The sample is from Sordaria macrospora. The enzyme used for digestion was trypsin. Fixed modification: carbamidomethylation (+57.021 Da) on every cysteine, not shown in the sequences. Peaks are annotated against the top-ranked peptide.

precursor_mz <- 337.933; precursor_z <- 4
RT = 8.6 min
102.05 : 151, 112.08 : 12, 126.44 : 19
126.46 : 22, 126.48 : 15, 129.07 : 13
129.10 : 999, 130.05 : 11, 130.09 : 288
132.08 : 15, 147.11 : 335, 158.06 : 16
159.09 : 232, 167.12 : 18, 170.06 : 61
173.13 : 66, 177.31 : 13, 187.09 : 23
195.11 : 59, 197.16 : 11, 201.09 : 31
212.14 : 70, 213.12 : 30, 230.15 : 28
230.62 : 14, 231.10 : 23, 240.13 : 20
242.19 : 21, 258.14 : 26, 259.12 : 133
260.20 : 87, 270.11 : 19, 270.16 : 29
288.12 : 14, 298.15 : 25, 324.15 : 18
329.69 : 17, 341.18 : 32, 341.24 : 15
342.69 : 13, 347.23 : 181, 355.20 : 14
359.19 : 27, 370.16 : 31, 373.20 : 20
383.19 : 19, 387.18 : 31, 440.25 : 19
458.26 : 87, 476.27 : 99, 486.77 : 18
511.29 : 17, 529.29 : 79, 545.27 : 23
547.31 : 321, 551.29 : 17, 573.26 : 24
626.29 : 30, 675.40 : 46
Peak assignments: 147.11: y1 +K | 260.20: y2 +L | 347.23: y3 +S | 476.27: y4 +E | 547.31: y5 +A | 675.40: y6 +K | 230.15: b2 +TK | 359.19: b3 +E | 545.27: b9^2+ | 129.10: y1-18 | 130.09: y1-17 | 242.19: y2-18 | 458.26: y4-18 | 529.29: y5-18 | 329.69: y6-17^2+ | 486.77: y8-18^2+ | 551.29: y9-18^2+ | 212.14: b2-18 | 213.12: b2-17 | 341.18: b3-18 | 201.09: int. AE | 387.18: int. KEE | 102.05: imm. E | 159.09: imm. W
Putative peptide: TKEEWKAESLK [0.99]
Modifications: none
Molecular formula: C60H97N15O20
Calculated monoisotopic mass: 1347.7034 Da
Cleavages seen: 8 of 10
Protein's organism: Sordaria macrospora
Neutral mass: 1347.703 Da
Order not fixed by the main ion series: T1-K2, E4-W5